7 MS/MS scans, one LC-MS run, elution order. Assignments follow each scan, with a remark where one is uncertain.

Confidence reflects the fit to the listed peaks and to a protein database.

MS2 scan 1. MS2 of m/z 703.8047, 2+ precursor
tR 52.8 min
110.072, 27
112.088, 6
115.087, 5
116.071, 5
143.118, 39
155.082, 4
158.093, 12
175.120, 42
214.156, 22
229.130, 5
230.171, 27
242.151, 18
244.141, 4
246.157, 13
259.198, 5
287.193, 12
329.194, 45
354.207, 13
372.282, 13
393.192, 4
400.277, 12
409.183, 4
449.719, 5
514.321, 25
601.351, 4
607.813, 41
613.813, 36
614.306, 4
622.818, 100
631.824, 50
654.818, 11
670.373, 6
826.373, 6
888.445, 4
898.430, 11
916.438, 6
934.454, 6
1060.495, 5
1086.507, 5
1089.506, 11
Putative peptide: [TMT6plex]-GLNSS[Phospho]MDM[Oxidation]AR
Posterior probability: 75%
Alternatives: [TMT6plex]-GLNS[Phospho]SMDM[Oxidation]AR (20%)
From protein: Ras/Rap GTPase-activating protein SynGAP (Syngap1, F6SEU4)
Identified fragments (best match):
329.19 y3-CH4SO
175.12 y1
230.17 cleaved tag
514.32 b3
246.16 y2
372.28 a2
287.19 b1
400.28 b2
158.09 y1-NH3
654.82 precursor-H3PO4(2+)
112.09 imm. R-NH3
670.37 b5-H3PO4
916.44 b7-H3PO4
229.13 y2-NH3
259.20 a1
393.19 y3
601.35 b4

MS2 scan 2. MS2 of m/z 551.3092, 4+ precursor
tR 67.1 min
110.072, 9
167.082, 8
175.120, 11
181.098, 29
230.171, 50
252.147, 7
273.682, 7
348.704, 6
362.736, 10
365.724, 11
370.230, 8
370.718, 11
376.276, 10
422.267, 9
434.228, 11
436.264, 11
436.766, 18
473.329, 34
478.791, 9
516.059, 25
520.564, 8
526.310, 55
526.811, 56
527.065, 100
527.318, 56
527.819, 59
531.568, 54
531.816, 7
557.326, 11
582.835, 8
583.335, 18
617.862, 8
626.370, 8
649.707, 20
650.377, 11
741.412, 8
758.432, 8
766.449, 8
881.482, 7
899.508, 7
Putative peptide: [TMT6plex]-SRTPSLPT[Phospho]PPTREPK[TMT6plex]
Posterior probability: 80%
Alternatives: [TMT6plex]-SRTPS[Phospho]LPTPPTREPK[TMT6plex] (5%)
From protein: Microtubule-associated protein tau (Mapt, P10637)
Identified fragments (best match):
527.07 precursor-H3PO4(4+)+i
527.82 y7(2+)+i
527.32 y7(2+)
526.81 precursor-H3PO4(4+)
526.31 b8-H3PO4(2+)
230.17 cleaved tag
473.33 y2
436.26 b6(2+)
370.72 b5-H2O(2+)
557.33 b3-NH3
376.28 y1
478.79 y6(2+)
758.43 b5
741.41 b5-NH3

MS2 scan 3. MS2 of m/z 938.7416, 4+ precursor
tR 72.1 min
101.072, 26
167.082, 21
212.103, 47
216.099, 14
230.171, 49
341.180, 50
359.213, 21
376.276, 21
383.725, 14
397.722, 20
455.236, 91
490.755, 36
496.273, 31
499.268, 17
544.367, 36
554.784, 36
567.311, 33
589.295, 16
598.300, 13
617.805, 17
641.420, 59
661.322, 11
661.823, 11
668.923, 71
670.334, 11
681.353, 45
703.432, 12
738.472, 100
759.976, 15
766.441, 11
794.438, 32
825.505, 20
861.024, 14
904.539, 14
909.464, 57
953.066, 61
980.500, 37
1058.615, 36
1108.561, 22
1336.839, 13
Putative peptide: [TMT6plex]-EHANIDAQSGSQAPNPSTTIS[Phospho]PGK[TMT6plex]SPPPAK[TMT6plex]
Posterior probability: 99%
Alternatives: none
Elemental formula: C150[13C]12H263N41[15N]3O55P
Calculated mass: 3750.9187 Da
From protein: NAD-dependent protein deacetylase sirtuin-2 (Sirt2, Q8VDQ8)
Identified fragments:
738.47 y5
455.24 b6(2+)
668.92 y9(2+)
953.07 y15-H3PO4(2+)
641.42 y4
909.46 b6
341.18 b4(2+)
230.17 cleaved tag
212.10 int. PN
681.35 b4
980.50 b7
1058.62 y17-H3PO4(2+)
490.76 b7(2+)
544.37 y3
554.78 b8(2+)
567.31 b3
794.44 b5
496.27 b2
101.07 imm. Q
1108.56 b8
359.21 b1
376.28 y1
825.51 y6
397.72 b5(2+)
617.81 b10-H2O(2+)
589.30 b9-H2O(2+)
759.98 y11-H3PO4(2+)
904.54 y14-H3PO4(2+)
216.10 int. QS
861.02 y13-H3PO4(2+)
598.30 b9(2+)
1336.84 y9
703.43 y10-H3PO4(2+)
766.44 a5
661.82 b11-H2O(2+)+i
661.32 b11-H2O(2+)
670.33 b11(2+)

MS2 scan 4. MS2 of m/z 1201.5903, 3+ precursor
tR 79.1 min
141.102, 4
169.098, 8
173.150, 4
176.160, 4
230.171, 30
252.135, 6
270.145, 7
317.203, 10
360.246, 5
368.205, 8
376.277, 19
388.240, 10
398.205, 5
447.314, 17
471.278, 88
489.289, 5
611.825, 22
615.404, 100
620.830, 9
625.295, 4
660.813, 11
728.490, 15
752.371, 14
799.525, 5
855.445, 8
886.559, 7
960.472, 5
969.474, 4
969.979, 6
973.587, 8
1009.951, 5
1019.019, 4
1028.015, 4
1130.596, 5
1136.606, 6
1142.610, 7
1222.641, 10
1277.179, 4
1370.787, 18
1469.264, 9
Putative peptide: [TMT6plex]-SAT[Phospho]PATDGRAT[Phospho]PATEESTVPATQSSALPAAK[TMT6plex]
Posterior probability: 15%
Alternatives: [TMT6plex]-SATPAT[Phospho]DGRAT[Phospho]PATEESTVPATQSSALPAAK[TMT6plex] (10%); [TMT6plex]-SATPATDGRAT[Phospho]PATEES[Phospho]TVPATQSSALPAAK[TMT6plex] (10%); [TMT6plex]-SAT[Phospho]PATDGRATPATEES[Phospho]TVPATQSSALPAAK[TMT6plex] (10%)
Identified fragments (best match):
615.40 y4
471.28 b3-H3PO4
230.17 cleaved tag
376.28 y1
1370.79 y12
447.31 y2
728.49 y5
660.81 b11-H3PO4(2+)
317.20 b1
388.24 b2
855.45 b7-H3PO4
973.59 y8
169.10 int. PA
270.15 int. PAT
886.56 y7
252.14 int. PAT-H2O
799.53 y6
360.25 a2
398.21 int. PATQ
141.10 int. PA-CO

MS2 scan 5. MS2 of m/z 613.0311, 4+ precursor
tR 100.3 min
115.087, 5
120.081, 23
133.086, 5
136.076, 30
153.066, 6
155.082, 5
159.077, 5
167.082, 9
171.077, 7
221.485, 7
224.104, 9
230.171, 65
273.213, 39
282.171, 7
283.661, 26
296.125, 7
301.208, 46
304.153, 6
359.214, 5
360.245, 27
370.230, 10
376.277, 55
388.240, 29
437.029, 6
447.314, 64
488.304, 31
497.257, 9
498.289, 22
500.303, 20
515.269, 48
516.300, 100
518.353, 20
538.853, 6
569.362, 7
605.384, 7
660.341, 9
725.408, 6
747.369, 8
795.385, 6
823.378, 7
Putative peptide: [TMT6plex]-ESS[Phospho]PLYS[Phospho]PGFSDSTSAAK[TMT6plex]
Posterior probability: 50%
Alternatives: [TMT6plex]-ES[Phospho]SPLYS[Phospho]PGFSDSTSAAK[TMT6plex] (10%); [TMT6plex]-ESS[Phospho]PLY[Phospho]SPGFSDSTSAAK[TMT6plex] (5%); [TMT6plex]-ESS[Phospho]PLYSPGFS[Phospho]DSTSAAK[TMT6plex] (5%)
Identified fragments (best match):
230.17 cleaved tag
447.31 y2
376.28 y1
515.27 b3-H3PO4
136.08 imm. Y
120.08 imm. F
518.35 y3
605.38 y4
823.38 b5
725.41 b5-H3PO4
795.39 a5
359.21 b1

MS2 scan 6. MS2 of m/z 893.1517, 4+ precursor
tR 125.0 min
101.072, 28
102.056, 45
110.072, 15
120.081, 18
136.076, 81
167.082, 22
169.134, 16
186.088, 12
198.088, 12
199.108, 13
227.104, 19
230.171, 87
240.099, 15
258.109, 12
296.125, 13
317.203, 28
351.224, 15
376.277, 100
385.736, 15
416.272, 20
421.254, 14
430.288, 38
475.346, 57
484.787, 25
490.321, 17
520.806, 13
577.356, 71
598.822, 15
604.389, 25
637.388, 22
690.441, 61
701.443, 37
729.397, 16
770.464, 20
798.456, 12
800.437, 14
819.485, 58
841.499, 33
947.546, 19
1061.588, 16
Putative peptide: [TMT6plex]-SLFLEQS[Phospho]SAGQYTNSDEEDGYAS[Phospho]PEVK[TMT6plex]
Posterior probability: 45%
Alternatives: [TMT6plex]-SLFLEQSS[Phospho]AGQYTNSDEEDGYAS[Phospho]PEVK[TMT6plex] (30%); [TMT6plex]-SLFLEQSSAGQYTNS[Phospho]DEEDGYAS[Phospho]PEVK[TMT6plex] (10%); [TMT6plex]-SLFLEQSSAGQYT[Phospho]NSDEEDGYAS[Phospho]PEVK[TMT6plex] (5%)
From protein: RIMS-binding protein 2 (Rimbp2, Q80U40)
Identified fragments (best match):
376.28 y1
230.17 cleaved tag
136.08 imm. Y
577.36 b3
690.44 b4
819.49 b5
475.35 y2
102.06 imm. E
430.29 b2
701.44 y4
841.50 y6-H3PO4
101.07 imm. Q
317.20 b1
604.39 y3
770.46 y5-H3PO4
227.10 int. PE
947.55 b6
120.08 imm. F
1061.59 y8-H3PO4
351.22 y4(2+)
385.74 y5-H3PO4(2+)
240.10 int. EQ-H2O
421.25 y6-H3PO4(2+)
199.11 int. PE-CO
258.11 int. EQ
186.09 int. GQ

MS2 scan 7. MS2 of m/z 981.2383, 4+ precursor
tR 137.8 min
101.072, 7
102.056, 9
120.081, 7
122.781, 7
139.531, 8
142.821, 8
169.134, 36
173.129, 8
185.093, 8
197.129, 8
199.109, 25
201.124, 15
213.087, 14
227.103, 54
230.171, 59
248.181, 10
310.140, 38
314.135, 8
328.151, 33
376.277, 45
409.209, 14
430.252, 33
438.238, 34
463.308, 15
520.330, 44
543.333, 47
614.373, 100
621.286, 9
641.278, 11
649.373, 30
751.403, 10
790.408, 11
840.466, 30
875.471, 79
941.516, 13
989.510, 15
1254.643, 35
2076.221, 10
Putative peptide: [TMT6plex]-AELAPETTET[Phospho]PVETPETVQATDLSLNPEEGSK[TMT6plex]
Posterior probability: 55%
Alternatives: [TMT6plex]-AELAPETT[Phospho]ETPVETPETVQATDLSLNPEEGSK[TMT6plex] (25%); [TMT6plex]-AELAPETTETPVET[Phospho]PETVQATDLSLNPEEGSK[TMT6plex] (5%)
From protein: Proline-rich transmembrane protein 2 (Prrt2, E9PUL5)
Identified fragments (best match):
614.37 b4
875.47 y6
230.17 cleaved tag
227.10 int. PE
543.33 b3
376.28 y1
520.33 y3
310.14 int. PET-H2O
169.13 int. PV-CO
1254.64 b10-H3PO4
438.24 y6(2+)
328.15 int. PET
430.25 b2
649.37 y4
840.47 b6
199.11 int. TP
463.31 y2
201.12 int. TV
989.51 y7
941.52 b7
102.06 imm. E
173.13 int. TV-CO
197.13 int. PV
101.07 imm. Q

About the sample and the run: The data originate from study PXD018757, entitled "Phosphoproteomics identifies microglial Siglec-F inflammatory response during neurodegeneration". In terms of species, the sample is from Mus musculus. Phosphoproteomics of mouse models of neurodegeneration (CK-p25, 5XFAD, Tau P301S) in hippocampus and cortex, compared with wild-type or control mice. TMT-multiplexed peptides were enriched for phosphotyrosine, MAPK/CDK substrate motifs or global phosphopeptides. The proteins had been digested by trypsin. For these spectra the fragmentation method was HCD.